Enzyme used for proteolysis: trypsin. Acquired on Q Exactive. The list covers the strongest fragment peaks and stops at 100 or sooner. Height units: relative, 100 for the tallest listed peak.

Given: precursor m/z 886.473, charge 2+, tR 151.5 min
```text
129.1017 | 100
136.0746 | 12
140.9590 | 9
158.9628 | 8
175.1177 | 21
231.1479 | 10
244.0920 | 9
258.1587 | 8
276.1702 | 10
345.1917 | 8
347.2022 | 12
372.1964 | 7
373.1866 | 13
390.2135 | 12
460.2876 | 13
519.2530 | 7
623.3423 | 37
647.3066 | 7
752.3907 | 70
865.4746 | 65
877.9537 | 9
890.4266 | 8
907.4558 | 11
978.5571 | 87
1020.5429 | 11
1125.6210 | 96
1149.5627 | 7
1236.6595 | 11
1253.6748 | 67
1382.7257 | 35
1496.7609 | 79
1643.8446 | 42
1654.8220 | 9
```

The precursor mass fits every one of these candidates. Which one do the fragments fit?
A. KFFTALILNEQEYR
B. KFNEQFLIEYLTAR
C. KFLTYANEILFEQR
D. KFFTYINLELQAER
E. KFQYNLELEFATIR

Candidate B. Matching the b and y ions to the spectrum gives 4 for A, 18 for B, 4 for C, 4 for D and 5 for E.

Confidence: very high, 99%
Fragment matches:
136.0746 → imm Y
175.1177 → y1
244.0920 → int. NE
258.1587 → b2-H2O
276.1702 → b2
347.2022 → y3
372.1964 → b3-H2O
373.1866 → b3-NH3
390.2135 → b3
460.2876 → y4
519.2530 → b4
623.3423 → y5
647.3066 → b5
752.3907 → y6
865.4746 → y7
877.9537 → p-NH3²⁺
890.4266 → b7-NH3
907.4558 → b7
978.5571 → y8
1020.5429 → b8
1125.6210 → y9
1236.6595 → y10-NH3
1253.6748 → y10
1382.7257 → y11
1496.7609 → y12
1643.8446 → y13